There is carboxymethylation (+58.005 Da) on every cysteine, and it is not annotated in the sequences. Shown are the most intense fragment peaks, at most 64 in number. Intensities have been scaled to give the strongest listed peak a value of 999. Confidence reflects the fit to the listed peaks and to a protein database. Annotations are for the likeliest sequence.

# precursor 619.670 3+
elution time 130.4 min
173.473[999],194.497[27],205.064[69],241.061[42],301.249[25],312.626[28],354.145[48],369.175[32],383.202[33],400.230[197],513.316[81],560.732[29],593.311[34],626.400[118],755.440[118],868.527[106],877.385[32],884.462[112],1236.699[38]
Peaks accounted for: {"400.230": "y3", "513.316": "y4", "626.400": "y5", "755.440": "y6", "868.527": "y7", "1236.699": "y11", "205.064": "b2", "383.202": "y3-NH3", "369.175": "int PDGV"}
Call: GM[Oxidation]VFGIPDGVLELIPQR
P(correct): 0.90
Mods: oxidation on M2 | Chemical formula: C84H137N21O24S | Bond coverage: 7 of 16

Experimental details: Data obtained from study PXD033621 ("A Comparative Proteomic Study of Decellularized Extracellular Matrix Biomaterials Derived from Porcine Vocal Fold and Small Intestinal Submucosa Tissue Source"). The specimen is from Sus scrofa. Conditions of this sample: material: small intestinal submucosa; treatment: decellularized (commercial). Protease used: trypsin. Mass spectrometer: Orbitrap Fusion.